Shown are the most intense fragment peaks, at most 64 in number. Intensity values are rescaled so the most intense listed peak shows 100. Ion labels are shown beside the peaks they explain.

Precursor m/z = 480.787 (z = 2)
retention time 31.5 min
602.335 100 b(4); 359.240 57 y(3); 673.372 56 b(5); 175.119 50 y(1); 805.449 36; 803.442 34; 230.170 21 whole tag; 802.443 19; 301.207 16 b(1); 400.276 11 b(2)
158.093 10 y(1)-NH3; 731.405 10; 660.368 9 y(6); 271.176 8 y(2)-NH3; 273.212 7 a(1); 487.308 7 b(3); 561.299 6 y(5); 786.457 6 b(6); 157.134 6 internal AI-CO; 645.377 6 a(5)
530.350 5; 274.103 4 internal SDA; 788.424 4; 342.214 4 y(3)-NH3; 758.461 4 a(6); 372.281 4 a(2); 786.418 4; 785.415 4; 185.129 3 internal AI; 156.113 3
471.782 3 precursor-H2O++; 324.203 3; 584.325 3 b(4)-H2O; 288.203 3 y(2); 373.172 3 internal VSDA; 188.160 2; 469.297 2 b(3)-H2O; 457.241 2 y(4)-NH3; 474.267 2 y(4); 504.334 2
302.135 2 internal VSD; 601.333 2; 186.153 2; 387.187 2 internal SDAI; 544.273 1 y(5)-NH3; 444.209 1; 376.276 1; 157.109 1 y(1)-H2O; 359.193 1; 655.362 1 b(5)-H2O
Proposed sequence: (+229.16)-AVSDAIR (very strong, 99%)
Mods: a TMT 6/10/11-plex tag on the N-terminus
Theoretical neutral mass: 959.5603 Da
Explained intensity: 76%
Cleavages seen: 6 of 6
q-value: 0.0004

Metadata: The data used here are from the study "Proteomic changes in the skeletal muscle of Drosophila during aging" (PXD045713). The sample was sourced from Drosophila melanogaster. Sample details: run type: fraction series; strain: w1118; material: thorax (skeletal muscle), male; mixed conditions: age 1 week and 8 weeks; fraction: 11. The proteins had been digested by trypsin. Spectra were acquired by HCD fragmentation; the instrument was Orbitrap Fusion.